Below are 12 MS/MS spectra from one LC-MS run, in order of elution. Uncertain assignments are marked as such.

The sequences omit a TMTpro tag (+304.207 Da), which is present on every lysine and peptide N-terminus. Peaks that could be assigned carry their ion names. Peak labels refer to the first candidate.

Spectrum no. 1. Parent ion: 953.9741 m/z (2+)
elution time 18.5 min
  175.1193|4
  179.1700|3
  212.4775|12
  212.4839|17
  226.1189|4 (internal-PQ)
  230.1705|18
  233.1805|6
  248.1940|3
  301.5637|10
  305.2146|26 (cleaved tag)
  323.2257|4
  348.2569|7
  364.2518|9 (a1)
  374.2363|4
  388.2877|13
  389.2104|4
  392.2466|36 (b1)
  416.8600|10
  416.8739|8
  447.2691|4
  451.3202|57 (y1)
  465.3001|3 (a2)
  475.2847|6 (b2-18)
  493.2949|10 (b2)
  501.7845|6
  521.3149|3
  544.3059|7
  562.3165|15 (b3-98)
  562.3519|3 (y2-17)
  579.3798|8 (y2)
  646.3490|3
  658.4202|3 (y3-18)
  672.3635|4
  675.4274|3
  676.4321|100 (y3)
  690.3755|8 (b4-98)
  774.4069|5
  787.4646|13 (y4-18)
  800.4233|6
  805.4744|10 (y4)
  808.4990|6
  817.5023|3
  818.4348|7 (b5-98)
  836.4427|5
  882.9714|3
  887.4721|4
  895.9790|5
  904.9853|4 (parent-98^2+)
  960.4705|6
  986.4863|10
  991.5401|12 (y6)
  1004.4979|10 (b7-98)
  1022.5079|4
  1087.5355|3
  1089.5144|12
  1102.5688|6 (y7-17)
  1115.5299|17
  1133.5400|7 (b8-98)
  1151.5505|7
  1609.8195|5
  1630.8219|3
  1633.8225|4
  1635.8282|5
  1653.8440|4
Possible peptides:
  STS[Phospho]QQGEEPQK (confidence 0.98)

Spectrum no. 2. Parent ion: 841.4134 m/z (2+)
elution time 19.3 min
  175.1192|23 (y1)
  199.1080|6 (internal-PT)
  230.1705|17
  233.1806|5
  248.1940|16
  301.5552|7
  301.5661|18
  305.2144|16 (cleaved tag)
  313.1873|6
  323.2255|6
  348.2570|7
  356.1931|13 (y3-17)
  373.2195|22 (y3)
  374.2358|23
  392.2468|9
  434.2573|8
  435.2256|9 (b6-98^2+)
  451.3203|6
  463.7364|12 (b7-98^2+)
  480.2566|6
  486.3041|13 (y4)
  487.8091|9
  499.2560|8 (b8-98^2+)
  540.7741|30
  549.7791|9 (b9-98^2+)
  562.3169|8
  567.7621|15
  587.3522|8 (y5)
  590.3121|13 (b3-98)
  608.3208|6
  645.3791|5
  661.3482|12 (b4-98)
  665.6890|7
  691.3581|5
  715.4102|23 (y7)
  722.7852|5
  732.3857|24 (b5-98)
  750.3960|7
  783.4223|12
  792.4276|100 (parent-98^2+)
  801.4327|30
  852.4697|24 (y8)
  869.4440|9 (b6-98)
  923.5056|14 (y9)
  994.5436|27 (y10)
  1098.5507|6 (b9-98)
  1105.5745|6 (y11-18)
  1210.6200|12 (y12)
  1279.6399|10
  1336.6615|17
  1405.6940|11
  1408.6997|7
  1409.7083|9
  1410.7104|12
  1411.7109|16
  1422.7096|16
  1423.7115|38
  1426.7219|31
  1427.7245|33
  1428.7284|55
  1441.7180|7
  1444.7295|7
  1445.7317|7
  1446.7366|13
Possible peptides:
  S[Phospho]SEAAHGATLPTR (confidence 0.90)
  SS[Phospho]EAAHGATLPTR (confidence 0.10)
Same sequence; the site is what is uncertain.

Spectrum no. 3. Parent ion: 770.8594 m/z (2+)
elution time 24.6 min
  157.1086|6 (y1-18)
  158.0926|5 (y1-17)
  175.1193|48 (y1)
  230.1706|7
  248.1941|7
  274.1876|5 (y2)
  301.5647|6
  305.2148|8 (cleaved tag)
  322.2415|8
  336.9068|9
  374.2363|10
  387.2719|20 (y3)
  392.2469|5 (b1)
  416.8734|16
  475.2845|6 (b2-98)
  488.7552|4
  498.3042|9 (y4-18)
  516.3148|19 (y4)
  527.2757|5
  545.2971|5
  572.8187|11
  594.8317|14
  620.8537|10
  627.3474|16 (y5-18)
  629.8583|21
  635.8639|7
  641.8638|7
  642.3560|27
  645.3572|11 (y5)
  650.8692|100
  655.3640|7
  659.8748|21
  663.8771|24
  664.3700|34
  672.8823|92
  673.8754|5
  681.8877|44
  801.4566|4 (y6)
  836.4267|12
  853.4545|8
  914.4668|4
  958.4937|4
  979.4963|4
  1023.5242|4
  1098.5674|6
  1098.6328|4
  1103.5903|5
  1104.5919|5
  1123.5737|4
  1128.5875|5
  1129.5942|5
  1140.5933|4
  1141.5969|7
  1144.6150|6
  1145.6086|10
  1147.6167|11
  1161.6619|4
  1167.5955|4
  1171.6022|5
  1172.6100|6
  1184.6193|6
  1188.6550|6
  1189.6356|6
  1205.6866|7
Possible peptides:
  ST[Phospho]S[Phospho]REELVR (confidence 0.85)
  S[Phospho]TS[Phospho]REELVR (confidence 0.10)
Same sequence; the site is what is uncertain.

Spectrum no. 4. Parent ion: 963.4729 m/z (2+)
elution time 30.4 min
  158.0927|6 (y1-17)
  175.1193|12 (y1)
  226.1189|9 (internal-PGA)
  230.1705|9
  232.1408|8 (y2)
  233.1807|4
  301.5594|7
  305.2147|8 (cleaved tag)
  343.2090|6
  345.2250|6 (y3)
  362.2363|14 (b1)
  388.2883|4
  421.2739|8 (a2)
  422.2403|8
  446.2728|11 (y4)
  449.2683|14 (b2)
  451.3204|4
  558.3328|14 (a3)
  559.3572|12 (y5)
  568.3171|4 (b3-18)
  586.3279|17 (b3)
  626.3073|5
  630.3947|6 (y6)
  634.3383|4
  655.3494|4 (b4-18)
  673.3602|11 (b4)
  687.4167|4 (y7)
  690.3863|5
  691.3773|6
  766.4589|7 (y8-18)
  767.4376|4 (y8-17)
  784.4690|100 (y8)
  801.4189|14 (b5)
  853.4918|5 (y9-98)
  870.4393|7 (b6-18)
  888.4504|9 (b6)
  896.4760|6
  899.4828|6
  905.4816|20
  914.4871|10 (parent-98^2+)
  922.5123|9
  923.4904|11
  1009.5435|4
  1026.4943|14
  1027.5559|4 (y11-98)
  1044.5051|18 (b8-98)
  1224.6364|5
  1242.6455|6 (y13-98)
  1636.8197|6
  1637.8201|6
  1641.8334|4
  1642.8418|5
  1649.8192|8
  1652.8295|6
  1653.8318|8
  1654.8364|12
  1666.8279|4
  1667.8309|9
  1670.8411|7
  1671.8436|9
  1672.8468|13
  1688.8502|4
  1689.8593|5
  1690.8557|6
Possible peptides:
  GSHSQSSS[Phospho]PGALTLGR (confidence 0.99)

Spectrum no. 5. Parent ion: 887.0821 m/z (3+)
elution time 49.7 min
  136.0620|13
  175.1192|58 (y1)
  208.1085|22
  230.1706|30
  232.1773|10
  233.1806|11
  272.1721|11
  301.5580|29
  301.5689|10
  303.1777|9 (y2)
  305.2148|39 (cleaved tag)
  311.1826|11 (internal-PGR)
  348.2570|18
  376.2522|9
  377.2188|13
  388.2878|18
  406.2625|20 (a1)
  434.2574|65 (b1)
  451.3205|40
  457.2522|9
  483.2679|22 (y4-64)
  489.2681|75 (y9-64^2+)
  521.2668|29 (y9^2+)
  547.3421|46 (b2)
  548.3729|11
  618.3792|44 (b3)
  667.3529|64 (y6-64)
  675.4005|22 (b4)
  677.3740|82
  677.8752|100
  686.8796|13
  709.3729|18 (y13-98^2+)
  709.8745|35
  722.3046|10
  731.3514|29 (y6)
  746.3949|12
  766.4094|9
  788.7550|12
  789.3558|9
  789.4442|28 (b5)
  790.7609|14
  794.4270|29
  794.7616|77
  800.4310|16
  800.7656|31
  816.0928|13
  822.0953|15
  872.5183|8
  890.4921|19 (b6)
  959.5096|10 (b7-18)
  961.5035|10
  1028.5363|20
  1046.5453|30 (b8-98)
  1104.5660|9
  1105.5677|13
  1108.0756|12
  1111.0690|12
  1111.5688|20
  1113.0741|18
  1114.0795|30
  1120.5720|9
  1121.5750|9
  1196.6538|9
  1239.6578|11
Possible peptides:
  ELAGNTSS[Phospho]PPLS[Phospho]PGRPSPM[Oxidation]QR (confidence 0.80)
  ELAGNTS[Phospho]SPPLS[Phospho]PGRPSPM[Oxidation]QR (confidence 0.15)
Same sequence; the site is what is uncertain.

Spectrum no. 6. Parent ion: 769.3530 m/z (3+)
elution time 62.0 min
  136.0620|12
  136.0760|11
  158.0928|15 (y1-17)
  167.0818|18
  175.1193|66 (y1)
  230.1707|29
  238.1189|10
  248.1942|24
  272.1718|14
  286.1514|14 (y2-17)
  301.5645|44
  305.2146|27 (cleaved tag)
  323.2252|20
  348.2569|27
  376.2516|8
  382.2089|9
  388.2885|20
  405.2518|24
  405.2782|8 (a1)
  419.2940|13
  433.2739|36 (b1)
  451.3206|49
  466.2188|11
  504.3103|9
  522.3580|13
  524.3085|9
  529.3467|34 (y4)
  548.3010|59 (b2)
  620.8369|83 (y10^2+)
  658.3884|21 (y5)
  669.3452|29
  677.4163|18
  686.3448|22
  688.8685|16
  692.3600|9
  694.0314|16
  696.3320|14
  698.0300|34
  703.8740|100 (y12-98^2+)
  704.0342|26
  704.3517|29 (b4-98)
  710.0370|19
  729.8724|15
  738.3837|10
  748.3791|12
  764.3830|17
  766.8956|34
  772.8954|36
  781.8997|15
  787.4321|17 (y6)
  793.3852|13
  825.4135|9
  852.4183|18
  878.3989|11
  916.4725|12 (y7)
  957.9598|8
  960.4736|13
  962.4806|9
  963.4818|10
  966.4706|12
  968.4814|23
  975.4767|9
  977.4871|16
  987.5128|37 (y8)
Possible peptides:
  QDSS[Phospho]PS[Phospho]PRAEEELLQR (confidence 0.75)
  QDS[Phospho]SPS[Phospho]PRAEEELLQR (confidence 0.25)
Same sequence; the site is what is uncertain.

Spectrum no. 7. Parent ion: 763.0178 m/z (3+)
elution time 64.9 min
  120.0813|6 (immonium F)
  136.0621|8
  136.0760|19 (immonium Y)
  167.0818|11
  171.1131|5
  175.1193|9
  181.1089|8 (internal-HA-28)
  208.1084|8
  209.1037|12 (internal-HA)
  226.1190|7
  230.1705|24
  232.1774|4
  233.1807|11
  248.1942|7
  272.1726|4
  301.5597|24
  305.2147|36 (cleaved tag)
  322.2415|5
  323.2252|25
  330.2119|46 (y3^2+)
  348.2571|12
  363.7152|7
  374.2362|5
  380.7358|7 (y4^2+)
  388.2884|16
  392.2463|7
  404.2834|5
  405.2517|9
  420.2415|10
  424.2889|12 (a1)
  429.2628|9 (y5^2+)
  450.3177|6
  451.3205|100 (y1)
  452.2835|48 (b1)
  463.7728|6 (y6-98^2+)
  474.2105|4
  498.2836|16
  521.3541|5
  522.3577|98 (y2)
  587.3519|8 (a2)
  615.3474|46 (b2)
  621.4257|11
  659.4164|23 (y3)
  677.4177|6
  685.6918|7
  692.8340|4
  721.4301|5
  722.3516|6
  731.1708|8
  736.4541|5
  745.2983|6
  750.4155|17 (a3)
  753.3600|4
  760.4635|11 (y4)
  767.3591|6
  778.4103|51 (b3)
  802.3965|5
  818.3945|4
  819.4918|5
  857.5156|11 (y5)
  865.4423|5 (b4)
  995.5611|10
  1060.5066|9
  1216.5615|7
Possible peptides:
  FYYSSGSS[Phospho]S[Phospho]PTHAK (confidence 0.40)
  FYYSS[Phospho]GSSS[Phospho]PTHAK (confidence 0.30)
  FYYSSGS[Phospho]SS[Phospho]PTHAK (confidence 0.20)
Same sequence; the site is what is uncertain.

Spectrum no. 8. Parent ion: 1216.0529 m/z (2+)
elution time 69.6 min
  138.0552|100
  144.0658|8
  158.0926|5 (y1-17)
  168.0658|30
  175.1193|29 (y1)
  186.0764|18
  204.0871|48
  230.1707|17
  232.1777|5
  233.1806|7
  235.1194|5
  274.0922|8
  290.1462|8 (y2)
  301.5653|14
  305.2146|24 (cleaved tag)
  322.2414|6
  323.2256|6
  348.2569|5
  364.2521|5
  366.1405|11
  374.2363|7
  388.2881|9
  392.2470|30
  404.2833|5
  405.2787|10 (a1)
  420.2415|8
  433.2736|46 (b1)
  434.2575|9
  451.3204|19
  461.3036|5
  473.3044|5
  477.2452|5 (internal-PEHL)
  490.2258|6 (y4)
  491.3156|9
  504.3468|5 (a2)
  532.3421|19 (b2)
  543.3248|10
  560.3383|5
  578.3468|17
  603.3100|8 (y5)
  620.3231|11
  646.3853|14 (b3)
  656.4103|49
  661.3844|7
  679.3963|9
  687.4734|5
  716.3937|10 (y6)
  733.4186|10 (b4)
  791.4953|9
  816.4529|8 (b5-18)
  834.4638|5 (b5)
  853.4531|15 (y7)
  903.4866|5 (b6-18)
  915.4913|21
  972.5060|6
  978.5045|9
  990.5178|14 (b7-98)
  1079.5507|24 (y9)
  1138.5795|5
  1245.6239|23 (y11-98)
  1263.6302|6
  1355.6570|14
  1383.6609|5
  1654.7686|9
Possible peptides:
  QVNSTSS[Phospho]PS[Phospho]PEHLLAEDR (confidence 0.80)
  QVNSTS[Phospho]SPS[Phospho]PEHLLAEDR (confidence 0.20)
Same sequence; the site is what is uncertain.

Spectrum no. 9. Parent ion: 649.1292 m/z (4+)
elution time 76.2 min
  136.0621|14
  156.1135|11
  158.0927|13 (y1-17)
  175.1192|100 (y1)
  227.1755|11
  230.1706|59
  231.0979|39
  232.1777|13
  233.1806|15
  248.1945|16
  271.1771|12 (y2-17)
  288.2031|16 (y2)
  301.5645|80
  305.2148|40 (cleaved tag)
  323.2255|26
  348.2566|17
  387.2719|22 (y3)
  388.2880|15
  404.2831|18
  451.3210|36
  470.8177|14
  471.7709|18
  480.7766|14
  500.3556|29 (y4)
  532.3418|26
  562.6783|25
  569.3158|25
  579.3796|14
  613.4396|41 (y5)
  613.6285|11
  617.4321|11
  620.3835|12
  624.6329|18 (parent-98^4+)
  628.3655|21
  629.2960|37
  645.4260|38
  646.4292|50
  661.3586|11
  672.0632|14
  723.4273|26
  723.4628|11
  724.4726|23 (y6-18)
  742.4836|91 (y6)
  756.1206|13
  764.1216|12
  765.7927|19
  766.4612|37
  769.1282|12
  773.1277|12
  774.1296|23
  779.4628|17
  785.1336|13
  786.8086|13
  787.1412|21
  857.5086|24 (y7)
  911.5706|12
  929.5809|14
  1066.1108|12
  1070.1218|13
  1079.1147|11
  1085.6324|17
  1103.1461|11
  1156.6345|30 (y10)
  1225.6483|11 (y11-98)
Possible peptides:
  KKTS[Phospho]GNQDEILVIR (confidence 0.85)
  KKT[Phospho]SGNQDEILVIR (confidence 0.15)
Same sequence; the site is what is uncertain.

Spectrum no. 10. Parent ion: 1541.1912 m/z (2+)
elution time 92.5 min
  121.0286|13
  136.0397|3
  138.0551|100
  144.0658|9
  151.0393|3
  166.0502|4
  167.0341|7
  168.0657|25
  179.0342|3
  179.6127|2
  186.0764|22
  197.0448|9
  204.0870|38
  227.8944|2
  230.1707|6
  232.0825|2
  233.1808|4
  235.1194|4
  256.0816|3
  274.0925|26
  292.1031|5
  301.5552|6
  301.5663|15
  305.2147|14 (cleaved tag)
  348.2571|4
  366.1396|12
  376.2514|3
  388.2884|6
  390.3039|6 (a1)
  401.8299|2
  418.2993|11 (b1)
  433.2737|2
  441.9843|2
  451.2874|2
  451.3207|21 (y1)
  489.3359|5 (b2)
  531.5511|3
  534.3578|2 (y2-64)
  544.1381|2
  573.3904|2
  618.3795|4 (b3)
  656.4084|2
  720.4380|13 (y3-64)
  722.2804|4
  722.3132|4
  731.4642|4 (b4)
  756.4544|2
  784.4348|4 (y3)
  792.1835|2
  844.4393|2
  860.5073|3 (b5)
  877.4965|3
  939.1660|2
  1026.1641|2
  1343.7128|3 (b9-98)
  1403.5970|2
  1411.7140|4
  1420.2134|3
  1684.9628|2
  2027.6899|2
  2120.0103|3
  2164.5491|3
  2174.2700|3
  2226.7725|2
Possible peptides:
  IAELEEERS[Phospho]QGSTSNS[Phospho]DWM[Oxidation]K (confidence 0.25)
  IAELEEERS[Phospho]QGSTS[Phospho]NSDWM[Oxidation]K (confidence 0.15)
  IAELEEERS[Phospho]QGS[Phospho]TSNSDWM[Oxidation]K (confidence 0.15)
  IAELEEERS[Phospho]QGST[Phospho]SNSDWM[Oxidation]K (confidence 0.10)
  anything else (confidence 0.35)
Same sequence; the site is what is uncertain.

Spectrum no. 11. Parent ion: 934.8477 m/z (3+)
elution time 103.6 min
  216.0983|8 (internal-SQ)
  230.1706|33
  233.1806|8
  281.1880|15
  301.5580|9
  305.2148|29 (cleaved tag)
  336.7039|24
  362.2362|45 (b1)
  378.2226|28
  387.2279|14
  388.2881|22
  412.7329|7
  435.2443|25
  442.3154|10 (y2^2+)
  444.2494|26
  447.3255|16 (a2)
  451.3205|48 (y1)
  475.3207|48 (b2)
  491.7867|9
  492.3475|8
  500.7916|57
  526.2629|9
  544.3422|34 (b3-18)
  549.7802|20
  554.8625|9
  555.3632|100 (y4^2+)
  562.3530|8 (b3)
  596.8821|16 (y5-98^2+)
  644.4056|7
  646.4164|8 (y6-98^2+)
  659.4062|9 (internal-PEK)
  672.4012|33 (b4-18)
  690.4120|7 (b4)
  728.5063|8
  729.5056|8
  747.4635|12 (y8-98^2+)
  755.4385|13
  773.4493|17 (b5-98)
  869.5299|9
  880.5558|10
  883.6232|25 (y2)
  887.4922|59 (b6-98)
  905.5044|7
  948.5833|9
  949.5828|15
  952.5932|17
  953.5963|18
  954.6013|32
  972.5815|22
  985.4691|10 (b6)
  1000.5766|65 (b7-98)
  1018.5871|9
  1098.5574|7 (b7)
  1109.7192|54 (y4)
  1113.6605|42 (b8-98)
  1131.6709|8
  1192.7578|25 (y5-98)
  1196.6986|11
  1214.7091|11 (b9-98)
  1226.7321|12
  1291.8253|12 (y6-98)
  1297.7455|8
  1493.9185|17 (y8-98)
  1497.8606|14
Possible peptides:
  GISQT[Phospho]NLITTVT[Phospho]PEKK (confidence 0.99)

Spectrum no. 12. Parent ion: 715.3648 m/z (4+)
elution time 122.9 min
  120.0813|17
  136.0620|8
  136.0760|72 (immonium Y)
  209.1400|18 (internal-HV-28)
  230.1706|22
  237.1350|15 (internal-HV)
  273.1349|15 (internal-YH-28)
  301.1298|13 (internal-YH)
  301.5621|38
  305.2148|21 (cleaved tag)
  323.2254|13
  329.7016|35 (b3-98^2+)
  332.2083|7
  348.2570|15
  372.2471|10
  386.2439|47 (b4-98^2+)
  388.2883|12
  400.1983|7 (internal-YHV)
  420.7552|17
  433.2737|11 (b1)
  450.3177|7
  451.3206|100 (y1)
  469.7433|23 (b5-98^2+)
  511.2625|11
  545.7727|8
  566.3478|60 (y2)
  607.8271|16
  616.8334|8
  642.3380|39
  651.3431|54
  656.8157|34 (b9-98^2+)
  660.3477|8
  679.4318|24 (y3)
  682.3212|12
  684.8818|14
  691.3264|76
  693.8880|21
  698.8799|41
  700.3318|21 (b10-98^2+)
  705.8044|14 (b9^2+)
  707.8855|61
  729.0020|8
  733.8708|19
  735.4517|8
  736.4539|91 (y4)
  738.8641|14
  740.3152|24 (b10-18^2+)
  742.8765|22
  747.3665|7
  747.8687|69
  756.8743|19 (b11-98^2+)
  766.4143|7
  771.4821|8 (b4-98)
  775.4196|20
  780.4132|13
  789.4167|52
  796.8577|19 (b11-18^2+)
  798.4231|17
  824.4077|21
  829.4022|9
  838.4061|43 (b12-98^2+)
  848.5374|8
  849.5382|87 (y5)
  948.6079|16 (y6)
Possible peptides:
  QRS[Phospho]LS[Phospho]TSGESLYHVLGLDK (confidence 0.85)
  QRS[Phospho]LSTS[Phospho]GESLYHVLGLDK (confidence 0.05)
  QRS[Phospho]LST[Phospho]SGESLYHVLGLDK (confidence 0.05)
Same sequence; the site is what is uncertain.

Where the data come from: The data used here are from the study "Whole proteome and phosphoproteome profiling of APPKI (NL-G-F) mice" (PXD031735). Taxonomy: Mus musculus. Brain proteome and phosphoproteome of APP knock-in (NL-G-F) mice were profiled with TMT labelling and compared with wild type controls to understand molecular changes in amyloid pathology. Sample conditions: material: brain. The proteins had been digested by trypsin. Tandem mass spectra were obtained on Q Exactive HF by means of HCD fragmentation.